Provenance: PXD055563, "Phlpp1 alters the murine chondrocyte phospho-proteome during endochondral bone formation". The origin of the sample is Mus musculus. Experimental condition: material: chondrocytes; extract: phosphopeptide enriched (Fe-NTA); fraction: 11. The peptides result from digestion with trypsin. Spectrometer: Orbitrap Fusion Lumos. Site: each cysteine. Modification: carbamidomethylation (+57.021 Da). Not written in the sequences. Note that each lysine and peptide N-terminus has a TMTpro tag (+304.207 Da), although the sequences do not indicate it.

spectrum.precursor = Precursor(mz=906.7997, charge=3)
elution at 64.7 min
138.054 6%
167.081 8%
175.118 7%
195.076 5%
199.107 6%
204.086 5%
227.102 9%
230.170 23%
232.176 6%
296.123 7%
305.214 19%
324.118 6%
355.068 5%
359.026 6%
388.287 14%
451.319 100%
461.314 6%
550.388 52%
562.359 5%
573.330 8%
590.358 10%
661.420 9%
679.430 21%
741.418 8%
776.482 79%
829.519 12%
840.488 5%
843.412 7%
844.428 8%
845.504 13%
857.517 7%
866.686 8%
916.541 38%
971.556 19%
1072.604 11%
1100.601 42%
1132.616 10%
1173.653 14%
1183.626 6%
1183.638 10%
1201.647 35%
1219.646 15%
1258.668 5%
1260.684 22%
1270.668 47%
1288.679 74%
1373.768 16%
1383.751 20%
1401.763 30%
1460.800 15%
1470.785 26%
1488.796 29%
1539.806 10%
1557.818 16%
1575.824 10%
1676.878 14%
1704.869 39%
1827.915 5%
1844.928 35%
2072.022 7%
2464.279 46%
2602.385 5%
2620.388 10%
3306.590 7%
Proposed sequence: REPAVNETSLSSEAS(+79.97)PEVK (very strong, 99%)
Modifications: phosphorylation on S15
Intensity explained: 82%
Source protein: CASP8-associated protein 2 (Casp8ap2, Q9WUF3)
Taxon: Mus musculus
Order not shown by the fragments: P3-V5, A14-S15
Fragment ions: 199.107 (int EP-CO), 227.102 (int EP), 305.214 (cleaved tag), 451.319 (y1), 461.314 (b1), 550.388 (y2), 562.359 (a2), 573.330 (b2-NH3), 590.358 (b2), 661.420 (y3-H2O), 679.430 (y3), 741.418 (b4-NH3), 776.482 (y4), 829.519 (a5), 840.488 (b5-NH3), 844.428 (b13-NH3^2+), 845.504 (y5-H3PO4), 857.517 (b5), 916.541 (y6-H3PO4), 971.556 (b6), 1072.604 (a7), 1100.601 (b7), 1132.616 (y8-H3PO4), 1173.653 (a8), 1183.638 (b8-H2O), 1201.647 (b8), 1219.646 (y9-H3PO4), 1260.684 (a9), 1270.668 (b9-H2O), 1288.679 (b9), 1373.768 (a10), 1383.751 (b10-H2O), 1401.763 (b10), 1460.800 (a11), 1470.785 (b11-H2O), 1488.796 (b11), 1557.818 (b12-H2O), 1575.824 (b12), 1676.878 (a13), 1704.869 (b13), 1844.928 (b15-H3PO4)